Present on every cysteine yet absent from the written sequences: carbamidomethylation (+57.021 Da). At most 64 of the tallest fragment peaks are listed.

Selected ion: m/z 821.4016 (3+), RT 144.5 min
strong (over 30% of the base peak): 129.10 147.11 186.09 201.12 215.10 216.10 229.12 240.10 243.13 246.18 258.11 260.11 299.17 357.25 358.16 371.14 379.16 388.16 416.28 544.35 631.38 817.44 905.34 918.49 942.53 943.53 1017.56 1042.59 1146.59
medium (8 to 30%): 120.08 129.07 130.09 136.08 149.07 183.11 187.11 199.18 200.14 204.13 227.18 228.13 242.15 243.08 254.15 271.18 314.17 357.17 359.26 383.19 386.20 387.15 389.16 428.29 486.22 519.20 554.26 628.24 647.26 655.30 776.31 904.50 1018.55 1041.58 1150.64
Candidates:
  MQQMQEEIANLEVTGESGAGLVK | 0.99
Error: +0.0 ppm
Explained intensity: 51%
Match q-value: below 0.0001
Observed mass: 2461.183 Da
Labelled peaks: y1 (147.11) | y2 (246.18) | y3 (359.26) | y4 (416.28) | y6 (544.35) | y7 (631.38) | y9 (817.44) | y10 (918.49) | y11 (1017.56) | y12 (1146.59) | b2 (260.11) | b3 (388.16) | b4 (519.20) | b5 (647.26) | b6 (776.31) | b7 (905.34) | y1-H2O (129.10) | y1-NH3 (130.09) | b2-NH3 (243.08) | b3-NH3 (371.14) | internal-GAG (186.09) | internal-SGA (216.10) | internal-AGL (242.15) | internal-IAN (299.17) | internal-EIA (314.17) | internal-NLE (357.17) | internal-QEE (387.15)

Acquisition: Species in the dataset: Candida albicans and Proteus mirabilis HI4320. Conditions of this sample: strain: HI4320; medium: KBM cell culture medium; treatment: none (unconditioned medium); time: 5 h. Digestion: trypsin. Measured on Q Exactive HF.